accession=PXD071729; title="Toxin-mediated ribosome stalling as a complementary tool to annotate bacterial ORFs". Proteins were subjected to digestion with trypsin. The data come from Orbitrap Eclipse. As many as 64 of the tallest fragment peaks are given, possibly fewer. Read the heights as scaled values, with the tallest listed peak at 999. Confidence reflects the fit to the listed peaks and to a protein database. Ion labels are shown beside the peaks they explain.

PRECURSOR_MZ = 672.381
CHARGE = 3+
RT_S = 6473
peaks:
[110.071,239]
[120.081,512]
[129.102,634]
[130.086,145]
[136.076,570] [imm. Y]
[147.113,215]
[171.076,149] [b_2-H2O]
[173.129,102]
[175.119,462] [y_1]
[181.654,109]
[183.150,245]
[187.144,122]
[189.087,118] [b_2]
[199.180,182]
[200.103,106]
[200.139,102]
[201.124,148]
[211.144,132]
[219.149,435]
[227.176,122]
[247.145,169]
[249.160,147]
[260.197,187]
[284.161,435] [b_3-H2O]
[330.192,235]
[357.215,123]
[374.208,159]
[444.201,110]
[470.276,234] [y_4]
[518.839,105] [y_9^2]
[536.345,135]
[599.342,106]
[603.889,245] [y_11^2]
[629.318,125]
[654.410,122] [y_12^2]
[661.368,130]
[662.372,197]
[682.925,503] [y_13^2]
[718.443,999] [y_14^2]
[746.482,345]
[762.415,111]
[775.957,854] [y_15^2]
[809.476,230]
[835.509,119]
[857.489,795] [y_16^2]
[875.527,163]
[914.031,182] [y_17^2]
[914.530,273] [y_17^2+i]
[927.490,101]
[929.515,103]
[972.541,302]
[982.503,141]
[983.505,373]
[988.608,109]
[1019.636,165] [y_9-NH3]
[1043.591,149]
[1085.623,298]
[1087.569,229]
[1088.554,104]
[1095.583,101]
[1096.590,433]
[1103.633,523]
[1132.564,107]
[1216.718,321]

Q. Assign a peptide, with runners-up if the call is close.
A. STLYDAGTGIALIIRPPTR
ID confidence: 99%
Further peaks fit a co-eluting peptide: KLDIEPIYLLK/2 at m/z 672.91, with y_1 147.113, y_2 260.197, b_3 357.215, y_4 536.345, b_5 599.342, y_6 746.482, b_7 809.476, y_7 875.527, b_8 972.541, y_8 988.608, b_9 1085.623, y_9 1103.633, y_10 1216.718